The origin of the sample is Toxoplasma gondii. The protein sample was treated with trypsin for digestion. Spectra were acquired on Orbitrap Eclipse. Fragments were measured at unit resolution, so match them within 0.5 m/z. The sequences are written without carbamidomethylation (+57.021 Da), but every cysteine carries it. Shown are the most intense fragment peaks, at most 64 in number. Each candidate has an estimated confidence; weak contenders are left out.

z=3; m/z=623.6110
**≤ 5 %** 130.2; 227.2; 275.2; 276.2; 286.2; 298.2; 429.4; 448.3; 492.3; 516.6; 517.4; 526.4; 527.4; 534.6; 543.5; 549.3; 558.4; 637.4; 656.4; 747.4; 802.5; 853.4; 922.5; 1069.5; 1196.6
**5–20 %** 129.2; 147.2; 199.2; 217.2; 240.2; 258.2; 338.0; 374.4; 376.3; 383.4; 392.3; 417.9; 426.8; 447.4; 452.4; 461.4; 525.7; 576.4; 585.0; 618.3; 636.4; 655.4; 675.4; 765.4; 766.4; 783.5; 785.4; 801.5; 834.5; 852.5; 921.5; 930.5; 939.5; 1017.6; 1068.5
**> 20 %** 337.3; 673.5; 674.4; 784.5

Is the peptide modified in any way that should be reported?
Yes, the peptide bears oxidation on M1.

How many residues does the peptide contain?
A total of 17 residues.

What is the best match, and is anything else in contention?
M[+15.9949]KESGSESSEQPEATQK
Confidence: 99%

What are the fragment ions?
y6 at 673.5, y6 M+1 at 674.4, y6^2+ at 337.3, y7-NH3 at 784.5, y4 at 447.4, b7 at 765.4, y7 at 801.5, b8 at 852.5, y3 at 376.3, b8-H2O^2+ at 417.9, y5 at 576.4, b9-H2O at 921.5, y8 at 930.5, b10 at 1068.5, b7^2+ at 383.4, b9 at 939.5, y1-H2O at 129.2, b6 at 636.4, y7-NH3 M+1 at 785.4, y7-H2O at 783.5, b8-H2O at 834.5, y6-H2O at 655.4, b7 M+1 at 766.4, b8^2+ at 426.8, y1 at 147.2, b6-H2O at 618.3, y9 at 1017.6, b11 at 1196.6, b4 at 492.3, b5 at 549.3, y4 M+1 at 448.3, b10 M+1 at 1069.5, y2 at 275.2, y5-H2O at 558.4, y4-H2O at 429.4, y7 M+1 at 802.5, b8 M+1 at 853.4, b6 M+1 at 637.4

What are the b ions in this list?
b4, b5, b6, b7, b8, b9, b10 and b11.

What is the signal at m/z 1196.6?
You are looking at b11 at m/z 1196.6, which corresponds to the first 11 residues (MKESGSESSEQ), charge 1+.

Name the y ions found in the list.
y1, y2, y3, y4, y5, y6, y7, y8 and y9.